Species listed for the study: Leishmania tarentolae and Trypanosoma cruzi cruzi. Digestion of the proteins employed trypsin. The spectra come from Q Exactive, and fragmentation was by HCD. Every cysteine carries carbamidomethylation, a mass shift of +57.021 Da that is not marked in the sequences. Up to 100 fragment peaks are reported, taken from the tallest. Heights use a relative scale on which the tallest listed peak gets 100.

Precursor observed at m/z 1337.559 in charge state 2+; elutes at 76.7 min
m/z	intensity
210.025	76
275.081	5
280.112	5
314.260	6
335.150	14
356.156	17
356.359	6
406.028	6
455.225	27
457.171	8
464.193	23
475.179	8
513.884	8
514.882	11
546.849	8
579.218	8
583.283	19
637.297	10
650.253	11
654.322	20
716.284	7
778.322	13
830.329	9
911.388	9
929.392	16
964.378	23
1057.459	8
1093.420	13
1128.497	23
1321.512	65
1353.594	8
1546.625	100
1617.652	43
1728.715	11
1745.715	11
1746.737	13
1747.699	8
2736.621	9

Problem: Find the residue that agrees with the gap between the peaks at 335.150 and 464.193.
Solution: The gap comes to 129.043. The residue that fits is glutamate (E), residue mass 129.043.

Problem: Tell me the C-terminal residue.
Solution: Arginine [R].

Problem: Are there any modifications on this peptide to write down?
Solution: None.

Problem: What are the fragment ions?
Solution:
y2 335.150
int(PGSN) 356.156
int(PGSNV) 455.225
b6-H2O 457.171
y3 464.193
b6 475.179
y4 579.218
int(PGSNVQ) 583.283
y5 650.253
b9 716.284
y7 778.322
b10 830.329
b11-H2O 911.388
b11 929.392
y9 964.378
b12 1057.459
y10 1093.420
b13 1128.497
y12 1321.512
b15 1353.594
y14 1546.625
y15 1617.652
y16-NH3 1728.715
y16 1745.715

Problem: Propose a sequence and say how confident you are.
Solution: SGSAGDPGSNVQAPQPMEGEGAADECR - firm

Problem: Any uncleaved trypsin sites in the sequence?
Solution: There are none.

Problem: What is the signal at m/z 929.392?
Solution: Identity of m/z 929.392: b11 - the first 11 residues (SGSAGDPGSNV), charge 1+.